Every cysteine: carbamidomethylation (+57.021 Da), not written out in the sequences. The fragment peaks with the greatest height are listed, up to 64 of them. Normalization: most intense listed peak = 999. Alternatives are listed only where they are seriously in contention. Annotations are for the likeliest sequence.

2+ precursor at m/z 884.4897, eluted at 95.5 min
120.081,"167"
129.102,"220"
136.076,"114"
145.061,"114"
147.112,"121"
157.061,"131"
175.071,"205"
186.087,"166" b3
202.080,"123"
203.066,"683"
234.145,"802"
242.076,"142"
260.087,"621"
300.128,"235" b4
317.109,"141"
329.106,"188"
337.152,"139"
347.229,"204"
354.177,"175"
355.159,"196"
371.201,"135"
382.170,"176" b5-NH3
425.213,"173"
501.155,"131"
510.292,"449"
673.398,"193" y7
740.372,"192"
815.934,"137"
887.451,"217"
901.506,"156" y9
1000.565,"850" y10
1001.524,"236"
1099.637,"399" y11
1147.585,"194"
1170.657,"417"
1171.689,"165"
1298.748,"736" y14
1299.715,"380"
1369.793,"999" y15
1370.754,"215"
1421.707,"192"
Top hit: GGANVAGAAVVVELAGLSGR (probable, 90%)
Mods: none
Mass error: +0.5 ppm
Intensity explained: 34%
Bonds covered: 8 of 19
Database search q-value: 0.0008
Neutral mass: 1766.965 Da

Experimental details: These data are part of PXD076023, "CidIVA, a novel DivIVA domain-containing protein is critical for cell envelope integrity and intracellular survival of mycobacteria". Proteolytic enzyme: trypsin. Instrument: orbitrap (fragmentation by HCD).